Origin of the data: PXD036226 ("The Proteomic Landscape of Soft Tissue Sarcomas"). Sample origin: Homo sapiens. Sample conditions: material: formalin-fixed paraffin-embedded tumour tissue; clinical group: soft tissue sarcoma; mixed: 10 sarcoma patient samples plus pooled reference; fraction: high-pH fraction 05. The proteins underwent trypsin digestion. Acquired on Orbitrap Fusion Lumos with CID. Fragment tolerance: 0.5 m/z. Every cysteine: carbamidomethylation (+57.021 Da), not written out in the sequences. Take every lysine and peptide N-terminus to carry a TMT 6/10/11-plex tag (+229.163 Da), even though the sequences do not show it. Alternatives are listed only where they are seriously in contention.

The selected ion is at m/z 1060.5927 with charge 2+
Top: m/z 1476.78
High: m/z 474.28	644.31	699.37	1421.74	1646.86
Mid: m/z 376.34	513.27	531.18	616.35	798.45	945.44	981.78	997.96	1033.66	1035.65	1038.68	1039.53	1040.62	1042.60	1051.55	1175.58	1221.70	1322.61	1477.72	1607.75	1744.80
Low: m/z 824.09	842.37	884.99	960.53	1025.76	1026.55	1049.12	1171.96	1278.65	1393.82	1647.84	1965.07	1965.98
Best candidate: EDGLPTGYLFVWHK - 0.99
Mods: only the fixed ones | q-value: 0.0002 | Organism: Homo sapiens | Observed mass: 2119.171 Da | Stretches of unproven order: E1-D2, P5-T6, Y8-L9
Matched peaks: y10 at 1476.78; y12 at 1646.86; b4 at 644.31; b11 at 1421.74; y3 at 699.37; b2 at 474.28; a4 at 616.35; b3 at 531.18; y10 M+1 at 1477.72; y2 at 513.27; b9 at 1175.58; b10 at 1322.61; y4 at 798.45; y5 at 945.44; b12 at 1607.75; b13 at 1744.80; prec-H2O^2 at 1051.55; y1 at 376.34; y7 at 1221.70; y12 M+1 at 1647.84; b6 at 842.37; y8 at 1278.65; a11 at 1393.82; y12^2 at 824.09